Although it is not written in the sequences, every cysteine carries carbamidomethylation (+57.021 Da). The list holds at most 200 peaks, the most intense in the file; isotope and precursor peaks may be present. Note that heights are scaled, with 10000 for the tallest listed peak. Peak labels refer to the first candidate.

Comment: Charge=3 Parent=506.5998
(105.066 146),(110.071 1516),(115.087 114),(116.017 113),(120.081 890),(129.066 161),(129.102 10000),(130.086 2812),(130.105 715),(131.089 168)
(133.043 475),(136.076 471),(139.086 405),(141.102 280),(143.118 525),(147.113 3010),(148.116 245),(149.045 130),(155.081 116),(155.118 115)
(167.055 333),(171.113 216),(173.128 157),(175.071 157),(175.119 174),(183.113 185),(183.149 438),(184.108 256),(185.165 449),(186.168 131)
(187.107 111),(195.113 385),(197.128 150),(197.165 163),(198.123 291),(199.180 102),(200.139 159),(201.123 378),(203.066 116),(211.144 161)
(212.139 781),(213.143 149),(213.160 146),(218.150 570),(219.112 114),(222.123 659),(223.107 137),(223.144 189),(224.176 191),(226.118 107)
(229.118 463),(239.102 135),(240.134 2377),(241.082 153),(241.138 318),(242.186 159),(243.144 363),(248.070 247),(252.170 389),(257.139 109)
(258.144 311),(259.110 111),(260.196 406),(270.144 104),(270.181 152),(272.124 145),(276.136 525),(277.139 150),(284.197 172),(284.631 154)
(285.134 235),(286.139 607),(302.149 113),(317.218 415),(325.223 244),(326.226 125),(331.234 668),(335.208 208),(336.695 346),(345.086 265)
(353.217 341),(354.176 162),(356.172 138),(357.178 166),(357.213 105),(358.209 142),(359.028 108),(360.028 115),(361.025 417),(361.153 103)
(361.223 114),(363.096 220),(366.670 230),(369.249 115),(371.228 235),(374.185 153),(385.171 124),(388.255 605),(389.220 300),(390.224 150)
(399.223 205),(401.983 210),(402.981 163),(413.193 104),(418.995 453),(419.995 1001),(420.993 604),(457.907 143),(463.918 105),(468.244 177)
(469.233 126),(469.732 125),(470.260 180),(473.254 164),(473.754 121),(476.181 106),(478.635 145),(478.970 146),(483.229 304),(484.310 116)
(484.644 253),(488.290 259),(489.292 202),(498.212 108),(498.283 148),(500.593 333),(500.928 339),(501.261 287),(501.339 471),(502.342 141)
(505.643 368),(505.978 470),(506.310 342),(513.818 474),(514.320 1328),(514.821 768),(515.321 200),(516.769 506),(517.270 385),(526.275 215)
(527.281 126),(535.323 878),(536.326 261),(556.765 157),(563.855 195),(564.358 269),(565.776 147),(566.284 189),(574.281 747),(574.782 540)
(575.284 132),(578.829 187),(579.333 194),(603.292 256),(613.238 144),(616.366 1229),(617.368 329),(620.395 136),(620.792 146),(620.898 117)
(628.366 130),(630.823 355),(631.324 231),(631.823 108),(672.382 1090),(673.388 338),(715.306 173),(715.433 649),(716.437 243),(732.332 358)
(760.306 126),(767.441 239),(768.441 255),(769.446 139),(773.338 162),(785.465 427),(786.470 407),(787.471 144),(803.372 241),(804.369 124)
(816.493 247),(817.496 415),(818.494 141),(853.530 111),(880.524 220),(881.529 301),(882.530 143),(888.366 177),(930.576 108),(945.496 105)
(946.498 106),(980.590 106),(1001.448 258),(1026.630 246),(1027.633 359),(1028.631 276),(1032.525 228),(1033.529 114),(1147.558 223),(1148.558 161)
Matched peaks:
  129.102 y1-H2O
  147.113 y1
  130.086 y1-NH3
  240.134 b2-H2O
  110.071 imm(H)
  672.382 y6
  120.081 imm(F)
  535.323 y5
  574.281 y10^2+
  130.105 y1-H2O isotope
  388.255 y4
  574.782 y10^2+ isotope
  516.769 y9^2+
  133.043 imm(C(cam))
  785.465 y7
  317.218 y3
  786.470 y7 isotope
  260.196 y2
  517.270 y9^2+ isotope
  630.823 y11^2+
  336.695 y6^2+
  353.217 b3-H2O
  500.928 precursor-H2O^3+ isotope
  673.388 y6 isotope
  500.593 precursor-H2O^3+
  241.138 b2-H2O isotope
  258.144 b2
  483.229 b8-H2O^2+
  501.261 precursor-H2O^3+ 2nd isotope
  345.086 internal DSC-H2O
  536.326 y5 isotope
  768.441 y7-NH3
  148.116 y1 isotope
  371.228 b3
  631.324 y11^2+ isotope
  1032.525 y9
  1147.558 y10
  363.096 internal DSC
  468.244 b4-H2O
  715.306 b6-H2O
  131.089 y1-NH3 isotope
  473.254 y8^2+
  1148.558 y10 isotope
  242.186 y2-H2O
  556.765 b9-H2O^2+
  620.792 b11-H2O^2+
  787.471 y7 2nd isotope
  769.446 y7-NH3 isotope
  356.172 internal HFA
  575.284 y10^2+ 2nd isotope
  469.233 b4-NH3
  473.754 y8^2+ isotope
  1033.529 y9 isotope
  498.212 internal SCIH
  631.823 y11^2+ 2nd isotope
  476.181 internal IDSC
  946.498 y8 isotope
  945.496 y8
  357.213 internal KID
  413.193 internal HFAG
  361.153 internal SCI
Potential peptides:
1) EKIDSCIHFAGLK, 99%
Mods: only the fixed ones; Chemical formula: C67H108N18O20S; Precursor error: +4.5 ppm; Bond coverage: 11 of 12; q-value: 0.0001; Residues the ladder does not order: E1-K2
Likely co-fragmented peptide: M[Oxidation]KLVPLSDRVVLK/3 at m/z 505.31, with b2 276.136, b3 389.220, b4 488.290, y7 816.493, y9 1026.630

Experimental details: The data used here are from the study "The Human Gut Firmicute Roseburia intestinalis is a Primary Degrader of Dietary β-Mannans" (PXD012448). The sample was prepared from Roseburia intestinalis L1-82. Sample details: strain: L1-82; genome: PRJNA30005; medium: YCFA with 0.5% glucose; time: mid-exponential phase. The digestion used trypsin. Data were collected with HCD fragmentation on Q Exactive.